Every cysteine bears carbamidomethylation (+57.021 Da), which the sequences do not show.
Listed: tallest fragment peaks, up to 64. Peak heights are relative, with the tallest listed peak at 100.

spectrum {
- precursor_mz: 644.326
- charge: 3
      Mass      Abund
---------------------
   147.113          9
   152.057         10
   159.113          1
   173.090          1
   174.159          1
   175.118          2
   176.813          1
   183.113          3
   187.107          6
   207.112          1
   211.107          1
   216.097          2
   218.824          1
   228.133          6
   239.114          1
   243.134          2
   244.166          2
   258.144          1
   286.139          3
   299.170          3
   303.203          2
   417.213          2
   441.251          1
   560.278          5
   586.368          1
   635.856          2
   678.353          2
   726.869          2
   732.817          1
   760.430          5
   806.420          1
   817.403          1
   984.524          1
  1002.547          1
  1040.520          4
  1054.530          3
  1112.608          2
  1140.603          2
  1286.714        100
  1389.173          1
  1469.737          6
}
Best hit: LNAYNTSLFTRPDYQK, good
Elemental formula: C87H131N23O27; Calculated monoisotopic mass: 1929.9585 Da; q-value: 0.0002; From protein: Uncharacterized protein (C18B2.3, Q18074); Protein positions: 143-158; Precursor neutral mass: 1929.956 Da; Order not fixed by the main ion series: L1-N2, T6-L8, F9-T10, R11-Q15
Assignments:
y1	147.11
y6	806.42
y8	1054.53
y11++	678.35
y12	1469.74
b2	228.13
b3	299.17
y2-NH3	258.14
y12-NH3++	726.87
b2-NH3	211.11

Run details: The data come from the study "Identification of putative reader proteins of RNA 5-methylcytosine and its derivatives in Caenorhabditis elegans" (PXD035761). The sample was prepared from Caenorhabditis elegans. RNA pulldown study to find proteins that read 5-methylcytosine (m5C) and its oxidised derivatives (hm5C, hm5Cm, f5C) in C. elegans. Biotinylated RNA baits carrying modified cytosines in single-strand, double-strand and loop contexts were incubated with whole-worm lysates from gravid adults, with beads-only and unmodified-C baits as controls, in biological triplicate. Whole-worm lysate pulldown with biotinylated modified RNA baits; TCEP reduction, iodoacetamide alkylation, Lys-C/trypsin digestion, C18 desalting; nano RP-LC (50 cm EASY-Spray C18, 4 h gradient) on Q Exactive, DDA top-15 HCD; MaxQuant, iBAQ. Conditions of this sample: material: whole worm lysate, RNA bait pulldown; time: gravid adult; medium: NGM plates with E. coli HB101. Enzymatic digestion was performed using trypsin. Instrument | Q Exactive. Where isotope peaks gave a fragment's charge, it was converted to its singly charged m/z.